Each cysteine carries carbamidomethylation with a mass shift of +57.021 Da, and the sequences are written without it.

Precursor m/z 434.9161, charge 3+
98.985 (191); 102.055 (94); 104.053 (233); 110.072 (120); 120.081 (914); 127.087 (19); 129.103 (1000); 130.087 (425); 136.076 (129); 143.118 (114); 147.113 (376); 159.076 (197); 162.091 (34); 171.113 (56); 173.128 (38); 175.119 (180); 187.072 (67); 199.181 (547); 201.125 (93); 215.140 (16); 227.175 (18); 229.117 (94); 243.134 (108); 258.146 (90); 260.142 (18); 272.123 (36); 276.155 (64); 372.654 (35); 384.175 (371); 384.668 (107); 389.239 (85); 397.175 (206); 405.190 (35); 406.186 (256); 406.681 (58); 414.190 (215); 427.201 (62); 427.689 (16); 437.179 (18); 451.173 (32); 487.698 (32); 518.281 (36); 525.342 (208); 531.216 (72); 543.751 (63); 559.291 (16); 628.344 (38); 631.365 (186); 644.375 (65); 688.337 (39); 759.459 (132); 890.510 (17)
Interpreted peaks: immonium E 102.055, immonium M 104.053, y1-H2O 129.103, y1-NH3 130.087, y1 147.113, a2 199.181, b2 227.175, y2-H2O 258.146, y2 276.155, y3 389.239, y4 518.281, y5 631.365, y6 759.459
Best hit: LIDAMKLELEK, confident, 99%
Modifications: none | Error: -0.0 ppm | Intensity explained: 43% | Measured neutral mass: 1301.726 Da | Residues whose order the peaks leave open: D3-M5

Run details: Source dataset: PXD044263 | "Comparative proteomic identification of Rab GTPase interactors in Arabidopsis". The material is from Arabidopsis thaliana. Sample conditions: strain: Col-0; material: roots; treatment: naphthyl acetic acid; dose: 5 µM; time: 3 days after treatment (17 days growth); medium: 0.3x Murashige and Skoog, 1% sucrose, liquid; extract: anti-GFP co-immunoprecipitation of crosslinked microsomes. Cleavage enzyme: trypsin. For these measurements the instrument was Q Exactive.